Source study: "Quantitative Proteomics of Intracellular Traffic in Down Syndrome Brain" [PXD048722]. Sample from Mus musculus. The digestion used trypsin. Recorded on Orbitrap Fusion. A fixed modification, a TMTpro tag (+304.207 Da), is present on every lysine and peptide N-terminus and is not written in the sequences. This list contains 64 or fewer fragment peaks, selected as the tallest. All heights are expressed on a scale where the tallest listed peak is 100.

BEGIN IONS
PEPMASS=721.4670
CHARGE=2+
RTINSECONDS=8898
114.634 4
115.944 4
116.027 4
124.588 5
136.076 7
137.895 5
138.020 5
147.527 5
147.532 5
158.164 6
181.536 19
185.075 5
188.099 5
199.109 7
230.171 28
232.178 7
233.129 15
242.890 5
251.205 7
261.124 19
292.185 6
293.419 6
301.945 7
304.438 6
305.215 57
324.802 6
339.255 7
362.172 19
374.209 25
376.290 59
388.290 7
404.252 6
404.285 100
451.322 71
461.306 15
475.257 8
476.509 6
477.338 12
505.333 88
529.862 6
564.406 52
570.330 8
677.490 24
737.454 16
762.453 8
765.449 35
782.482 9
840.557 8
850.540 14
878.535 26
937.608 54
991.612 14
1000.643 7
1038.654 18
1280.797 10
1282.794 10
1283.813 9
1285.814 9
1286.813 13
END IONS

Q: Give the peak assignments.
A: 404.29 = b(1) | 505.33 = b(2) | 451.32 = y(1) | 376.29 = a(1) | 305.22 = intact tag | 937.61 = y(5) | 564.41 = y(2) | 765.45 = b(4) | 878.54 = b(5) | 374.21 = int. PYI | 677.49 = y(3) | 362.17 = int. TPY | 261.12 = int. PY | 1038.65 = y(6) | 737.45 = a(4) | 233.13 = int. PY-CO | 850.54 = a(5) | 991.61 = b(6) | 477.34 = a(2) | 840.56 = y(4) | 475.26 = int. TPYI | 136.08 = imm Y | 199.11 = int. TP

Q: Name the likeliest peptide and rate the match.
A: VTPYILK (secure)

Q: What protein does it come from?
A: Mitochondrial import receptor subunit TOM5 homolog (Tomm5, B1AXP6), residues 40 to 46.

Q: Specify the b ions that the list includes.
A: b1, b2, b4, b5 and b6.